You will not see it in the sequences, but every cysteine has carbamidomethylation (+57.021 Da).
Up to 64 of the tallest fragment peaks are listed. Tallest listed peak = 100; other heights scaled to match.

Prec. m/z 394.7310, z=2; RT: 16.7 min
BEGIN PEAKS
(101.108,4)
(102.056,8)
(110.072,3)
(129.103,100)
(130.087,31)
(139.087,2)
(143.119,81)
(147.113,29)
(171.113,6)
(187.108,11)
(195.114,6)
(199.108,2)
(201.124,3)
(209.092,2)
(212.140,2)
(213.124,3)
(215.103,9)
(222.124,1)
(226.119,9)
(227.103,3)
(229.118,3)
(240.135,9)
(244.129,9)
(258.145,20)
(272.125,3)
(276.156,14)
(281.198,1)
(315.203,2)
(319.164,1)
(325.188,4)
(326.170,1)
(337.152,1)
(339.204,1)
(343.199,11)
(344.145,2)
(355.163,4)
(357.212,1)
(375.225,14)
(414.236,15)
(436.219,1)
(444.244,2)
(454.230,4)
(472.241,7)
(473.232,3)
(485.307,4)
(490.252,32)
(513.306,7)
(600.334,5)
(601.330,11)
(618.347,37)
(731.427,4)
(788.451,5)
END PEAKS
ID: GLKDVEK (confidence 99%)
Modified residues: none | Formula: C34H61N9O12 | Error: +4.4 ppm | Explained intensity: 86% | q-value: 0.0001 | Source protein: Peptidyl-prolyl cis-trans isomerase (HMPREF9195_00806, A0AA87TFA8) | Location: 85-91 | Observed mass: 787.447 Da
Identified fragments: {"129.103": "y1-18", "143.119": "a2", "618.347": "y5", "490.252": "y4", "130.087": "y1-17", "147.113": "y1", "258.145": "y2-18", "414.236": "b4", "276.156": "y2", "375.225": "y3", "343.199": "KDV internal", "187.108": "DV-28 internal", "215.103": "DV internal", "244.129": "KD internal", "102.056": "imm(E)", "513.306": "b5", "472.241": "y4-18", "171.113": "b2", "600.334": "y5-18", "788.451": "p", "485.307": "a5", "731.427": "y6", "101.108": "imm(K)", "201.124": "VE-28 internal", "229.118": "VE internal", "199.108": "b4-17^2+", "344.145": "DVE internal", "357.212": "y3-18", "281.198": "b3-18"}

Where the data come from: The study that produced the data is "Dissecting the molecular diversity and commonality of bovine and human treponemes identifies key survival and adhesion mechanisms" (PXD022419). Sample details: organism: Treponema sp. T19; material: cell pellet. Proteolytic enzyme: trypsin. Data acquired on Q Exactive.